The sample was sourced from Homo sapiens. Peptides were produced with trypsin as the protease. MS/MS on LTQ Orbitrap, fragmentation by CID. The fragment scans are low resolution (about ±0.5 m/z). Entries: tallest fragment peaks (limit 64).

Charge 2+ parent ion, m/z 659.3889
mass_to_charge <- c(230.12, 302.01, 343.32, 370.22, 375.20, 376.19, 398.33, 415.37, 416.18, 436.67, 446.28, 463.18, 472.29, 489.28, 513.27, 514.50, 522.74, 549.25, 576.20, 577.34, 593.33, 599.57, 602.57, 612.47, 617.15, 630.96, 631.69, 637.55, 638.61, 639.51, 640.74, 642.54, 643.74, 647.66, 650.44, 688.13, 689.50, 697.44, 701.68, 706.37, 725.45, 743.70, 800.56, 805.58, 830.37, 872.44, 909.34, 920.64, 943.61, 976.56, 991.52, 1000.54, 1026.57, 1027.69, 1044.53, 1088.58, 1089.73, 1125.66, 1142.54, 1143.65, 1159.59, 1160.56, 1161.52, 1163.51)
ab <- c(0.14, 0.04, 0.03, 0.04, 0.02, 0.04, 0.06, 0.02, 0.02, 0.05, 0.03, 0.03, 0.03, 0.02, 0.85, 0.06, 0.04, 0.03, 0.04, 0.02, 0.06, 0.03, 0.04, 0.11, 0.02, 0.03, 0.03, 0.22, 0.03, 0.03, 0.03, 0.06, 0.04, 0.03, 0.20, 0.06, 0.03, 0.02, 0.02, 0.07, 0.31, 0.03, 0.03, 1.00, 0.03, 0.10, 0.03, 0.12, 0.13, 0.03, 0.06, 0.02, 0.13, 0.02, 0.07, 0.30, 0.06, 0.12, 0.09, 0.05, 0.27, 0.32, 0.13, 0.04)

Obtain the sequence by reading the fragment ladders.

The precursor ion (m/z 659.3889, charge 2+) has a neutral mass of 1316.763 Da.

y series | from C-terminus | start H2O + H+ (19.018):
y 375.20: +356.18 = an unassigned stretch
y 446.28: +71.08 = A
y 593.33: +147.05 = F
y 706.37: +113.04 = L/I
y 805.58: +99.21 = V
y 920.64: +115.06 = D
y 991.52: +70.88 = A
Beyond the last y ion, up to the whole peptide (MH+): 326.25 = P with the terminal +229.16

b series (read from the N-terminus; start 1.007, a proton):
b2 398.33: +397.32 = a mass that would fit A + P, after taking off the terminal +229.16
b3 513.27: +114.94 = D
b4 612.47: +99.20 = V
b5 725.45: +112.98 = L/I
b6 872.44: +146.99 = F
b7 943.61: +71.17 = A
b8 1044.53: +100.92 = T
MH+ less water exceeds the last b ion by 255.23, corresponding to a mass that would fit R + V

Putting the steps together: (tmt)-PADVLFAT<255.23>. This is not a full sequence. L is written for L/I.

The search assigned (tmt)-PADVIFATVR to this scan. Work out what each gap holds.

Gap 255.23 -> VR (255.170)
Total: 1316.766 Da calculated, 1316.763 Da from the precursor.

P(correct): 0.99
Ion assignments: a2 at 370.22 | y3 at 375.20 | b2 at 398.33 | y4 at 446.28 | b3 at 513.27 | y5 at 593.33 | b4 at 612.47 | prec-H2O++ at 650.44 | y6-NH3 at 689.50 | y6 at 706.37 | b5 at 725.45 | y7 at 805.58 | b6 at 872.44 | y8 at 920.64 | b7 at 943.61 | y9 at 991.52 | b8-H2O at 1026.57 | b8-H2O 13C at 1027.69 | b8 at 1044.53 | b9-H2O at 1125.66